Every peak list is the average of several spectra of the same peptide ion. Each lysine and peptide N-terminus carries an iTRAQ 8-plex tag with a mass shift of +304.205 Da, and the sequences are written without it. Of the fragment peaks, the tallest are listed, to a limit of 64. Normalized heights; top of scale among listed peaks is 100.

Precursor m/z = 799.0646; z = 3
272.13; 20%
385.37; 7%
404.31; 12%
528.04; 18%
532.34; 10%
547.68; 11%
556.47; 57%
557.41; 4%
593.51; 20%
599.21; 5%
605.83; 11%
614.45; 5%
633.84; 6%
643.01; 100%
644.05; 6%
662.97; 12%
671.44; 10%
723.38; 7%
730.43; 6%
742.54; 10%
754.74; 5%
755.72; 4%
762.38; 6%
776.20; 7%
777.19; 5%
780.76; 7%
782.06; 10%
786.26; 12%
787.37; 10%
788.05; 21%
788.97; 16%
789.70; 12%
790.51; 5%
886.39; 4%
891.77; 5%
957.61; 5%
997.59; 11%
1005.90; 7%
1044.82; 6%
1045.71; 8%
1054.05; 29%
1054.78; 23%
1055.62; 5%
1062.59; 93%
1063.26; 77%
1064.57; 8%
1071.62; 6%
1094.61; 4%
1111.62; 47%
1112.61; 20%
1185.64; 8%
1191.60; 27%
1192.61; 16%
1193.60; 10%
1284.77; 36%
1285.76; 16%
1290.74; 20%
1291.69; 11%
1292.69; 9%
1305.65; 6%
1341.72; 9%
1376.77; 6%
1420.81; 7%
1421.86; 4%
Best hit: TSTEYANNVGPSQQDNLPR
Reliability: very strong
Modified residues: only the fixed ones
Elemental formula: C93[13C]7H159N30[15N]O37
Share of listed intensity explained: 56%
Bonds covered: 10 of 18
Source protein: Protein MODIFIER OF SNC1 1 (MOS1, Q9SB63)
Protein's organism: Arabidopsis thaliana
Stretches of unproven order: T1-E4, A6-N7, P11-Q13, D15-N16, P18-R19
Fragment ions:
y2	272.13
y3	385.37
y9^2+	528.04
y10^2+	556.47
b8^2+	593.51
y11^2+	605.83
y5	614.45
b9-H2O^2+	633.84
b9^2+	643.01
y12^2+	662.97
b10^2+	671.44
b4	723.38
y6	742.54
b5	886.39
b14^2+	891.77
y9	1054.78
y9 M+1	1055.62
b17^2+	1062.59
b7	1071.62
y10-NH3	1094.61
y10	1111.62
y10 M+1	1112.61
b8	1185.64
b9	1284.77
b9 M+1	1285.76
b10	1341.72

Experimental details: Sampled organism(s): Arabidopsis thaliana. Fragmentation used: CID. MS2 resolution: low (0.5 m/z tolerance).